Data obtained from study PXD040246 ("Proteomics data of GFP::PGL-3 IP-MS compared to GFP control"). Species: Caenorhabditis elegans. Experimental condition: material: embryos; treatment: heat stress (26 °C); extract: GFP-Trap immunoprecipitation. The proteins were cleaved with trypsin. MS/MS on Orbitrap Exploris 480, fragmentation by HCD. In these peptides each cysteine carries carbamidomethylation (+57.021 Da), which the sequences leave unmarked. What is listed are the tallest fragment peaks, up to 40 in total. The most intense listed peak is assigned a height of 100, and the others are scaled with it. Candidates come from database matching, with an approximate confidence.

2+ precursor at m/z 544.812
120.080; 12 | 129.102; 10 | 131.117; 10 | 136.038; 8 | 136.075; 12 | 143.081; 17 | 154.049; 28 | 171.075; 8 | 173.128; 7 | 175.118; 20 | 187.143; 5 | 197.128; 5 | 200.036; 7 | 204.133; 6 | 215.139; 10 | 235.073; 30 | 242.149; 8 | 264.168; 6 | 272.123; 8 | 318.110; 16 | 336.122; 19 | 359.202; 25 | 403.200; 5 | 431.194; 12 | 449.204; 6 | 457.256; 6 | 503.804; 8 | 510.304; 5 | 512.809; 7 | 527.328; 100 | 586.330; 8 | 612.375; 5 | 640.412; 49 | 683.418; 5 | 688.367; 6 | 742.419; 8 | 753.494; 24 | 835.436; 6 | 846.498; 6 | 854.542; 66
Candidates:
- SM(ox)TLLPAAIR, probability 0.99
Chemical formula: C47H85N13O14S | Explained intensity: 68% | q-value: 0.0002 | Precursor neutral mass: 1087.609 Da
Assignments:
527.328  y5
854.542  y8
640.412  y6
235.073  b2
753.494  y7
175.118  y1
336.122  b3
143.081  internal AA
318.110  b3-H2O
431.194  b4-H2O
215.139  internal TL
171.075  b2-CH4SO
272.123  b3-CH4SO
512.809  parent-CH4SO²⁺
449.204  b4
264.168  y5²⁺
510.304  y5-NH3
197.128  internal TL-H2O
187.143  internal TL-CO